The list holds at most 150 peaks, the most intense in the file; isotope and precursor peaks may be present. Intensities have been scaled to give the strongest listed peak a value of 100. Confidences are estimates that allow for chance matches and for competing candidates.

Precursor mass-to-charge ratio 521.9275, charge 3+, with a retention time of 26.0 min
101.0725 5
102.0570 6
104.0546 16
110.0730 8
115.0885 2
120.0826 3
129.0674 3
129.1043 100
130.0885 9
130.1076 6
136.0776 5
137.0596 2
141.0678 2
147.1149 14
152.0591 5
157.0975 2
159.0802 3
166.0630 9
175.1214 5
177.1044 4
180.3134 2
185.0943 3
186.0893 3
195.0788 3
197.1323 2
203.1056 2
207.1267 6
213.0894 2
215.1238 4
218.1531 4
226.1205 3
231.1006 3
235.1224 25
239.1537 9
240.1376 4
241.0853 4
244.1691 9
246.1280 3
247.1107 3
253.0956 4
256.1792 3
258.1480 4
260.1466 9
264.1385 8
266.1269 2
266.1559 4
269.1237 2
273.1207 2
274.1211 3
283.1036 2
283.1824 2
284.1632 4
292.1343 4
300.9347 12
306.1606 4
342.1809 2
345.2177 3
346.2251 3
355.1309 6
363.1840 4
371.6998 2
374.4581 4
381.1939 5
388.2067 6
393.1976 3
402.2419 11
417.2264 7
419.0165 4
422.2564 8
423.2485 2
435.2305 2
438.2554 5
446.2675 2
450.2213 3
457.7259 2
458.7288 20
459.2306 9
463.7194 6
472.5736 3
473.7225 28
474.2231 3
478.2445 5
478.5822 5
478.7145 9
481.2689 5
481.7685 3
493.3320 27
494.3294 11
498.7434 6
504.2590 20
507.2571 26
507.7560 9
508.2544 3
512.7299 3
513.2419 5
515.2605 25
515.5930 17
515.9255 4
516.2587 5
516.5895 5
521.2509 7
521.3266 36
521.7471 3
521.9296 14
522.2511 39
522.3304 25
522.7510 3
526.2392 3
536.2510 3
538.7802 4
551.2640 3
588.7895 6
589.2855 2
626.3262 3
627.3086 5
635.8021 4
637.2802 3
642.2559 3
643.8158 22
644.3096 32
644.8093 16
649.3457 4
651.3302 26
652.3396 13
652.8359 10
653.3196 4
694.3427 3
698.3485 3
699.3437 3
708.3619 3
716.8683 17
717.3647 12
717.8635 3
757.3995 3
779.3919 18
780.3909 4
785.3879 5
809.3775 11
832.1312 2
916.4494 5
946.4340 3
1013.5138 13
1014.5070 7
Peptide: MKQYPHQFSGGQR [almost certain, 99%]
PTMs: none; Intensity explained: 35%; Bonds covered: 10 of 12; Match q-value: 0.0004; Measured neutral mass: 1562.761 Da; Order not fixed by the main ion series: G10-Q12
Ions assigned: 101.0725 -> immonium Q; 104.0546 -> immonium M; 110.0730 -> immonium H; 120.0826 -> immonium F; 136.0776 -> immonium Y; 175.1214 -> y1; 260.1466 -> b2; 274.1211 -> internal FSG-H2O; 292.1343 -> internal FSG; 363.1840 -> internal PHQ; 381.1939 -> y7-H2O^2; 388.2067 -> b3; 393.1976 -> b6^2; 417.2264 -> y4; 458.7288 -> y8^2; 459.2306 -> y8^2 M+1; 478.2445 -> y12^3; 478.5822 -> y12^3 M+1; 498.7434 -> y9-NH3^2; 504.2590 -> y5; 507.2571 -> y9^2; 507.7560 -> y9^2 M+1; 508.2544 -> y9^2 M+2; 521.9296 -> precursor^3; 588.7895 -> y10^2; 589.2855 -> y10^2 M+1; 643.8158 -> y11-H2O^2; 644.3096 -> y11-NH3^2; 644.8093 -> y11-NH3^2 M+1; 651.3302 -> y6; 652.3396 -> y6 M+1; 716.8683 -> y12^2; 717.3647 -> y12^2 M+1; 717.8635 -> y12^2 M+2; 779.3919 -> y7; 780.3909 -> y7 M+1; 785.3879 -> b6; 916.4494 -> y8; 1013.5138 -> y9

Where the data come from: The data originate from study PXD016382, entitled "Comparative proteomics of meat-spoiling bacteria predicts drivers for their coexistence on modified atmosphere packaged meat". The sample: material: bacterial cells; medium: meat simulation medium; time: exponential growth phase. Peptides were produced with trypsin as the protease. Which instrument and fragmentation? Q Exactive HF-X and HCD.